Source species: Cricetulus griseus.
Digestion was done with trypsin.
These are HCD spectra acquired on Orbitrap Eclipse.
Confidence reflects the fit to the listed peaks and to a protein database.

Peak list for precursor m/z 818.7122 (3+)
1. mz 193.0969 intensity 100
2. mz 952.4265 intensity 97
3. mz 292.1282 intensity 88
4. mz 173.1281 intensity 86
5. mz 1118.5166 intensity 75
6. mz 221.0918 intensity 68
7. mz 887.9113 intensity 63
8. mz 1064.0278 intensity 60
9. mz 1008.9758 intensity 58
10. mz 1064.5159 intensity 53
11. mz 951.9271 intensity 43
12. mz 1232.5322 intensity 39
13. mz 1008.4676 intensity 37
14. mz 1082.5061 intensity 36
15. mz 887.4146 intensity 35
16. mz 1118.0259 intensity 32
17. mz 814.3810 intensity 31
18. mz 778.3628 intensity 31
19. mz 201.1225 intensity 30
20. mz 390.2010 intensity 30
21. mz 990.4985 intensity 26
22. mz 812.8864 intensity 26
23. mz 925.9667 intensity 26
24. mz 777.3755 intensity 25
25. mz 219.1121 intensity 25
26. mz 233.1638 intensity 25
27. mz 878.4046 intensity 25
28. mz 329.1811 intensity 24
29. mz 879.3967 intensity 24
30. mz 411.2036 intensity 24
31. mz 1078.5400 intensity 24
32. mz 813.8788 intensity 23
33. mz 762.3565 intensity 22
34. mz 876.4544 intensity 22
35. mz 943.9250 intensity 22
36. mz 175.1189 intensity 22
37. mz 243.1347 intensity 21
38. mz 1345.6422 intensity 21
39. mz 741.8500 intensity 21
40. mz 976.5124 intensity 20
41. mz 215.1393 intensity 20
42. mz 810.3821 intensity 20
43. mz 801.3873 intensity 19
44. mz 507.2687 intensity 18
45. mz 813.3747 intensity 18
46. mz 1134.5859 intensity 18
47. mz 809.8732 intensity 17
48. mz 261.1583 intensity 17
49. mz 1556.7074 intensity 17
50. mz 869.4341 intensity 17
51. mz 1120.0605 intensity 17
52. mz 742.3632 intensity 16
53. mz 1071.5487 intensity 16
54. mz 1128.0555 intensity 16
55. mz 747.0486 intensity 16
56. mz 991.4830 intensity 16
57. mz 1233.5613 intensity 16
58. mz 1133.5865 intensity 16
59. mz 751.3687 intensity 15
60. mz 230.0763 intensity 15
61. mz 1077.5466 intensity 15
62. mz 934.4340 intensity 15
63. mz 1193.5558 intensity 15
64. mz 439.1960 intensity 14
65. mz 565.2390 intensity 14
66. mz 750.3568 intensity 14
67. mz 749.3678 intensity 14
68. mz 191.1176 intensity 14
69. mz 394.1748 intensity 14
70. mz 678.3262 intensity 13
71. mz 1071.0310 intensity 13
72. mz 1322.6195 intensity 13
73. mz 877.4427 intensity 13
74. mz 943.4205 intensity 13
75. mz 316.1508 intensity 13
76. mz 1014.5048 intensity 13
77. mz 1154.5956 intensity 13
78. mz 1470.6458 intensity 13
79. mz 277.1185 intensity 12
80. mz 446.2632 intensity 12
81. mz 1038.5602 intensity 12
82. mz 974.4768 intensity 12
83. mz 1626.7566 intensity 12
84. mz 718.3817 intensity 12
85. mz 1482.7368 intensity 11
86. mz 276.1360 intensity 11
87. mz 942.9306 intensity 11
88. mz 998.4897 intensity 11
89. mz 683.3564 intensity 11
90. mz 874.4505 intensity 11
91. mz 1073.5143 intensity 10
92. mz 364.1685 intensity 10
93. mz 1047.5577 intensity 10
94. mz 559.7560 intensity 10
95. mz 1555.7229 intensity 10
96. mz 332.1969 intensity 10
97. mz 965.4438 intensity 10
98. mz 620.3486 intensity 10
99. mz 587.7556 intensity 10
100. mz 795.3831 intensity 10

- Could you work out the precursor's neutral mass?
  Neutral mass = 3 × (m/z − 1.00728) = 2453.115 Da.

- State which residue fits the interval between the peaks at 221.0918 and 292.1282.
  The peaks are 71.0364 apart, matching alanine (A) with residue mass 71.0371.

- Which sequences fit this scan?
  GYAFIEFASFEDAKEALNSCNK
Posterior probability: 99%
Other candidates: -

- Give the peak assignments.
  193.0969 (a2) | 952.4265 (y17++ isotope) | 292.1282 (b3) | 221.0918 (b2) | 887.9113 (y16++ isotope) | 1008.9758 (y18++ isotope) | 951.9271 (y17++) | 1008.4676 (y18++) | 887.4146 (y16++) | 814.3810 (y15++ isotope) | 778.3628 (y14++) | 390.2010 (FIE internal) | 878.4046 (y8) | 329.1811 (AKE internal) | 411.2036 (a4) | 813.8788 (y15++) | 943.9250 (y17-NH3++ isotope) | 810.3821 (b7-H2O) | 261.1583 (y2) | 1077.5466 (y10) | 439.1960 (b4) | 565.2390 (y5) | 749.3678 (y7) | 678.3262 (y6) | 943.4205 (y17-NH3++) | 1626.7566 (y15) | 942.9306 (y17-H2O++) | 1073.5143 (y19-NH3++) | 364.1685 (y3) | 1555.7229 (y14) | 332.1969 (AFI internal)

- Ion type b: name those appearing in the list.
  b2, b3 and b4.

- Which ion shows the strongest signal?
  The signal at m/z 193.0969 is annotated a2: the first 2 residues (GY), charge 1+, minus CO.